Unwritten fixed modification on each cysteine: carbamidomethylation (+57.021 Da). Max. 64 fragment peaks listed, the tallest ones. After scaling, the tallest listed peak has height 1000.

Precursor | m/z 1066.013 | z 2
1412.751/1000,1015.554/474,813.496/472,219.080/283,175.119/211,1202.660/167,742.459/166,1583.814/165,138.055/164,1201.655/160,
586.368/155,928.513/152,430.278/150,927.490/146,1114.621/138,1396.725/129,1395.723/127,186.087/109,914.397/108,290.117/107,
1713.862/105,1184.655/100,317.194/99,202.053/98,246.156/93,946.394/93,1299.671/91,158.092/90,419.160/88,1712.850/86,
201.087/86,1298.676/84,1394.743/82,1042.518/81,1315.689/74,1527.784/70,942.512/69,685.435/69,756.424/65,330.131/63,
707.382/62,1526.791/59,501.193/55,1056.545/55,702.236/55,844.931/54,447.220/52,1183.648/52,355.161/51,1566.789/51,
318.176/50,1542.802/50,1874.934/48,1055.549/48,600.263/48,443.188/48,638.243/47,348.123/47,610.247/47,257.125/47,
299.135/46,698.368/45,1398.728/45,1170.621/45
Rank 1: AM(+15.99)AEEGNPNSVSDAGVGVLAAR [fairly high, 90%]
Molecular formula: C86H143N27O34S
Calculated monoisotopic mass: 2130.0011 Da
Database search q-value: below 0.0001
Stretches of unproven order: A1-M2, G17-V18
Fragment ions: {"y(1)": 175.119, "y(2)": 246.156, "y(3)": 317.194, "y(4)": 430.278, "y(6)": 586.368, "y(7)": 685.435, "y(8)": 742.459, "y(9)": 813.496, "y(10)": 928.513, "y(11)": 1015.554, "y(12)": 1114.621, "y(13)": 1201.655, "y(14)": 1315.689, "y(15)": 1412.751, "y(16)": 1526.791, "y(17)": 1583.814, "y(18)": 1712.850, "b(2)": 219.080, "b(3)": 290.117, "b(4)": 419.160, "y(1)-NH3": 158.092, "y(13)-H2O": 1183.648, "y(14)-NH3": 1298.676, "y(15)-H2O": 1394.743, "y(15)-NH3": 1395.723, "y(15)-NH3(2+)": 698.368, "y(17)-NH3": 1566.789, "b(4)-CH4SO": 355.161, "b(7)-NH3": 702.236, "internal AE": 201.087, "internal PNS": 299.135, "internal AEE": 330.131, "internal M(+15.99)AE": 348.123, "internal PNSVSD": 600.263, "y(13)+i": 1202.660, "y(14)-NH3+i": 1299.671, "y(15)-NH3+i": 1396.725, "y(16)+i": 1527.784, "y(18)+i": 1713.862}

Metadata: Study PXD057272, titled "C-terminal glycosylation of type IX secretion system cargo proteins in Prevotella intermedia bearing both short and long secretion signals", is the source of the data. Species sampled: Prevotella intermedia ATCC 25611 = DSM 20706. The study characterises C-terminal glycosylation and signal cleavage of type IX secretion system cargo proteins in Prevotella intermedia, which carry short or long C-terminal signal domains. Membrane and outer membrane vesicle fractions were partially deglycosylated, separated by SDS-PAGE into gel segments and analysed by LC-MS/MS; culture fluid proteins below 10 kDa were analysed to locate cleavage sites. Proteolysis was carried out with trypsin. Acquisition was done on Orbitrap Fusion Lumos.